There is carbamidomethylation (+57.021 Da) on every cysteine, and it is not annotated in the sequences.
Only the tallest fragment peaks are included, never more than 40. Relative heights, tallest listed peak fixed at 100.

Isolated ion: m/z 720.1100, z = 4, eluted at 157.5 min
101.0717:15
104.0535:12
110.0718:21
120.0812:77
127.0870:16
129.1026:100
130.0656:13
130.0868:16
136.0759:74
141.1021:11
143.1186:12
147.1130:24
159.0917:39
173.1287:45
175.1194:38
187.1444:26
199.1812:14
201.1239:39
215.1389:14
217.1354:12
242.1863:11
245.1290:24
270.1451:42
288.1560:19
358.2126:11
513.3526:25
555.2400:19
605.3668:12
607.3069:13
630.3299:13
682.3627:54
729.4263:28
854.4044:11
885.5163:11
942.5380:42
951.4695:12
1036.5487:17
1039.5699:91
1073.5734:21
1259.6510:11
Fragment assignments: 175.1194 (y1), 513.3526 (y4), 729.4263 (y6), 885.5163 (y8), 942.5380 (y9), 1073.5734 (y10), 1259.6510 (y11), 242.1863 (b2), 630.3299 (b5), 951.4695 (b8), 555.2400 (PN[+0.9840]NID internal), 101.0717 (Imm-Q), 104.0535 (Imm-M), 136.0759 (Imm-Y), 159.0917 (Imm-W)
Potential peptides:
* KLMEQYGTPN[+0.9840]NIDIWMGGVSEPLKR (0.40)
* KLMEQYGTPNN[+0.9840]IDIWMGGVSEPLKR (0.40)
* anything else (0.20)
Localization is not certain.
Measured neutral mass: 2876.411 Da

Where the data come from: Species of origin: Homo sapiens. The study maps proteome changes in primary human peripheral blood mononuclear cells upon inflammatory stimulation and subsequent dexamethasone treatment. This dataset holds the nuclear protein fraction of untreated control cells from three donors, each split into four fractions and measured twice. Enzyme used for proteolysis: trypsin. Fragmentation type: HCD.